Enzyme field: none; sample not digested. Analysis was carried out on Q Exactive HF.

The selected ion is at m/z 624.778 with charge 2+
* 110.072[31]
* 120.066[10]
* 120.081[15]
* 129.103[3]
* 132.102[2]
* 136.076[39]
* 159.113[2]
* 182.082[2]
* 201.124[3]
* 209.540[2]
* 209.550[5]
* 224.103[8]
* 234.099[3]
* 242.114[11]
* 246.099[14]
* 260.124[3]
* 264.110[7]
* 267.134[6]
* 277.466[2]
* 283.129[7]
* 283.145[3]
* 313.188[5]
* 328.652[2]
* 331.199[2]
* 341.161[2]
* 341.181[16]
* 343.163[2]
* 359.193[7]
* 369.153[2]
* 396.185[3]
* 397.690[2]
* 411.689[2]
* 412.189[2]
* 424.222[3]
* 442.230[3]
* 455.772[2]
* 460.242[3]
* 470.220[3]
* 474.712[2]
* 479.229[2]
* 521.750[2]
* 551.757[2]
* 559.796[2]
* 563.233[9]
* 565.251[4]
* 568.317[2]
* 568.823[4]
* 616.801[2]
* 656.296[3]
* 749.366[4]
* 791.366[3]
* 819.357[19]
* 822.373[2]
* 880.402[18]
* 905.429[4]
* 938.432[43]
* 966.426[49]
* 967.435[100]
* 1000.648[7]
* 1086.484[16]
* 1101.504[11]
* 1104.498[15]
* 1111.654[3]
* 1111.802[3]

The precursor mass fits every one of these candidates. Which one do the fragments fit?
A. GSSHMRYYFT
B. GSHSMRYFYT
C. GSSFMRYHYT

B, which is GSHSMRYFYT. Counting the matched b and y ions gives 10 for A, 12 for B and 5 for C.

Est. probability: 0.99
Identified fragments: 120.066 = y(1) | 283.129 = y(2) | 749.366 = y(5) | 880.402 = y(6) | 967.435 = y(7) | 1104.498 = y(8) | 369.153 = b(4) | 656.296 = b(6) | 328.652 = b(6) 2+ | 819.357 = b(7) | 966.426 = b(8) | 565.251 = b(9) 2+ | 412.189 = y(3)-H2O | 1086.484 = y(8)-H2O | 264.110 = b(3)-H2O | 474.712 = b(8)-H2O 2+ | 341.161 = a(4) | 791.366 = a(7) | 938.432 = a(8) | 110.072 = H immonium | 120.081 = F immonium | 136.076 = Y immonium